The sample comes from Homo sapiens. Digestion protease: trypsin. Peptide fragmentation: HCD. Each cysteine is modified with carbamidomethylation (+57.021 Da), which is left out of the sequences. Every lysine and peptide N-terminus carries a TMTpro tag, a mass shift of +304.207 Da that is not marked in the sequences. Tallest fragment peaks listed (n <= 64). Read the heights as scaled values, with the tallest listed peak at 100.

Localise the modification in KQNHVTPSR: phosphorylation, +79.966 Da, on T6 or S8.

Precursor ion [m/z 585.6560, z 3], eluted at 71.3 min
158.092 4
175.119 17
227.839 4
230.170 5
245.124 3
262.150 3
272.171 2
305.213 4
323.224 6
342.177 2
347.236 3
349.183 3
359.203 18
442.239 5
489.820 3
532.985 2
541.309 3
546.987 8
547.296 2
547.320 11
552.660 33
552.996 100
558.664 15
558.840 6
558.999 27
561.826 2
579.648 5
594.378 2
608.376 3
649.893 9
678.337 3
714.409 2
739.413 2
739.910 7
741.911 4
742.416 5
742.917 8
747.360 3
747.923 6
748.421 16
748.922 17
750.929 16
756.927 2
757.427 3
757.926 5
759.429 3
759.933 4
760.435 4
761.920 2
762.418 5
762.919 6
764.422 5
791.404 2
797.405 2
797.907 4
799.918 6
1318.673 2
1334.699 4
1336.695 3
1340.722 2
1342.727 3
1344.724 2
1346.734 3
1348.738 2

Site = T6; peptide = KQNHVT(ph)PSR. y2 at 262.150 and y3 at 359.203 can be explained by T6 but not by S8.

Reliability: high, 99%
Fragment ions:
y1-NH3	158.09
y1	175.12
y2-NH3	245.12
y2	262.15
intact tag	305.21
y3-NH3	342.18
y3	359.20
y4-H3PO4	442.24
y5-H3PO4	541.31
prec-H3PO4(3+)	553.00
b4(2+)	558.84
prec-H2O(3+)	579.65
b5(2+)	608.38
b6-H3PO4(2+)	649.89